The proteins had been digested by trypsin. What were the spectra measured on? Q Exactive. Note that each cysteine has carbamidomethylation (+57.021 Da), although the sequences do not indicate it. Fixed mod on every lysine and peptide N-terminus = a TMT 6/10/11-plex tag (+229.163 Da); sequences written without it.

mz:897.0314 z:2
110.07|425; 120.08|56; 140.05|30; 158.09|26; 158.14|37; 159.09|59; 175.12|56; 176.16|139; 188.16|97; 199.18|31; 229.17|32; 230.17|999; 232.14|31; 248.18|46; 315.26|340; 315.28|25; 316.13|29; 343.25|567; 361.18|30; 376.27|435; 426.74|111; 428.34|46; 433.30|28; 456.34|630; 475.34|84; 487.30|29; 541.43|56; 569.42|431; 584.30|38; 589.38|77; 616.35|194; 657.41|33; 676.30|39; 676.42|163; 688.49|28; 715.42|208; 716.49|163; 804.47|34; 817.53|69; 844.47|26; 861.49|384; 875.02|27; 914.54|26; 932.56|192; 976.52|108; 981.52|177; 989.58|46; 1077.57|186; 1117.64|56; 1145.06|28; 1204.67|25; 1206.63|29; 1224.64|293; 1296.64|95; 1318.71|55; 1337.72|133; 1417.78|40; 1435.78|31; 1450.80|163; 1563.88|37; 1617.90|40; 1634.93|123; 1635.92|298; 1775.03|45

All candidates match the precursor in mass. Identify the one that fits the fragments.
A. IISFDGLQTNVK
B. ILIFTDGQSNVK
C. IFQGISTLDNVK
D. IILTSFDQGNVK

Select B (ILIFTDGQSNVK). The number of matched b and y ions is 10 for A, 22 for B, 8 for C and 12 for D.

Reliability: 99%
Fragment ions: 230.17 tag ion | 456.34 b2 | 343.25 b1 | 376.27 y1 | 569.42 b3 | 861.49 y6 | 315.26 a1 | 1224.64 y9 | 932.56 b6 | 1077.57 y8 | 716.49 b4 | 676.42 y4 | 1450.80 y11 | 1337.72 y10 | 976.52 y7 | 475.34 y2 | 589.38 y3 | 817.53 b5 | 541.43 a3 | 1117.64 b8 | 120.08 imm(F) | 1318.71 b10 | 989.58 b7 | 428.34 a2 | 1417.78 b11 | 804.47 y5 | 1206.63 y9-18 | 688.49 a4 | 914.54 b6-18 | 844.47 y6-17 | 1204.67 b9